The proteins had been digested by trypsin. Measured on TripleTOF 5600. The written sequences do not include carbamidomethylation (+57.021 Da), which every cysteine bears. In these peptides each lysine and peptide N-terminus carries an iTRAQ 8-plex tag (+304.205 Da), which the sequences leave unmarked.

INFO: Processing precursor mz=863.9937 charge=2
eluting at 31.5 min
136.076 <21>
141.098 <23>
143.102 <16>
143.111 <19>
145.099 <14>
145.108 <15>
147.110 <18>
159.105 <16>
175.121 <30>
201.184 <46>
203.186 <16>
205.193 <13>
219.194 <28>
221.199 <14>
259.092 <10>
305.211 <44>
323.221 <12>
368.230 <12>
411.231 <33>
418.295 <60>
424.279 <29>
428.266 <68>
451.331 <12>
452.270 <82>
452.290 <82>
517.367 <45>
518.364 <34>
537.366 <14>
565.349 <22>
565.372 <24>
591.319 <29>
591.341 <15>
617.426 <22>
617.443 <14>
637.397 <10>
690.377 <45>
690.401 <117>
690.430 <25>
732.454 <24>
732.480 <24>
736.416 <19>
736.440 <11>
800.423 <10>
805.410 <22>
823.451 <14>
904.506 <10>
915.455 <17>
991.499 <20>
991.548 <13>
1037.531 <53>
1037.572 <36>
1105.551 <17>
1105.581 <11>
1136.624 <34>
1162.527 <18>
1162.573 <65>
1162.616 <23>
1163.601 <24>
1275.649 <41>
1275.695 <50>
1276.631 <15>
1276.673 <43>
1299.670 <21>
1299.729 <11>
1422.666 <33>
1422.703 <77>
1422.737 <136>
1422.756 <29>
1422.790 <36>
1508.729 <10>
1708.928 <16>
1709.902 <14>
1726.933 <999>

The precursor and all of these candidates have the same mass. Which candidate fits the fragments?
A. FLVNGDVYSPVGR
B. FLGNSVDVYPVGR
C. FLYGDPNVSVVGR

Choice B, FLGNSVDVYPVGR. Matched ions (b and y): 7 for A, 16 for B and 5 for C.

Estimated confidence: 0.99
Fragment matches: {"y6": 690.401, "b1": 452.290, "y4": 428.266, "y11": 1162.573, "y12": 1275.649, "b7": 1037.572, "b8": 1136.624, "y4-NH3": 411.231, "y1": 175.121, "y5": 591.319, "a1": 424.279, "b2": 565.372, "y7": 805.410, "b9": 1299.670, "Imm-Y": 136.076, "y10": 1105.551, "b5": 823.451, "a2": 537.366, "b4": 736.440, "y8": 904.506}